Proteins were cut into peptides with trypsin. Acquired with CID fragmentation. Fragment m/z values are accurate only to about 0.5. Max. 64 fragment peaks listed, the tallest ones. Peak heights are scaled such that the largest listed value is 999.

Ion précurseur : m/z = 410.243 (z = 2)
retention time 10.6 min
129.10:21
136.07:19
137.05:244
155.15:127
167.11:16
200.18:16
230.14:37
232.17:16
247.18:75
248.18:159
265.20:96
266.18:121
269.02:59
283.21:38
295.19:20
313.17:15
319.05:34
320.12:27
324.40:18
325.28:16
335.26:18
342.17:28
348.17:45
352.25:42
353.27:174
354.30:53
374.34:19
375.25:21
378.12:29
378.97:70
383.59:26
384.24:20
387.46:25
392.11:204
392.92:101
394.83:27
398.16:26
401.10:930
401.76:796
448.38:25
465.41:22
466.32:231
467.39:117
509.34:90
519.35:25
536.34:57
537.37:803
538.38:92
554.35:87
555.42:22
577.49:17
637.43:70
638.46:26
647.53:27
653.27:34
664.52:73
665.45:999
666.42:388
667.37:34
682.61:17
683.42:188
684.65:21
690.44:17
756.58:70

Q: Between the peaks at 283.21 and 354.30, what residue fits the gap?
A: Observed 71.09, residue mass 71.04, matched to alanine (A).

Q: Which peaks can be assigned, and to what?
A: {"155.15": "y1", "265.20": "y2-H2O", "266.18": "y2-NH3", "283.21": "y2", "353.27": "b3", "354.30": "y3", "401.10": "parent-H2O 2+", "448.38": "b4-H2O", "466.32": "b4", "467.39": "y4", "509.34": "a5", "519.35": "b5-H2O", "537.37": "b5", "538.38": "b5 iso1", "637.43": "a6", "665.45": "b6", "666.42": "b6 iso1"}

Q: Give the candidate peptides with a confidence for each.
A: R(+10)GELAQK(+8) (very strong)

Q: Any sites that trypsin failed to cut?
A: It has none.

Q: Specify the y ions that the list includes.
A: y1, y2, y3 and y4.

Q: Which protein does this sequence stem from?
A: DAHP synthetase-chorismate mutase (NWMN_1630, A0A0H3K927), residues 26 to 32.

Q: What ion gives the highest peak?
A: At m/z 665.45: b6, corresponding to the first 6 residues (RGELAQ), charge 1+.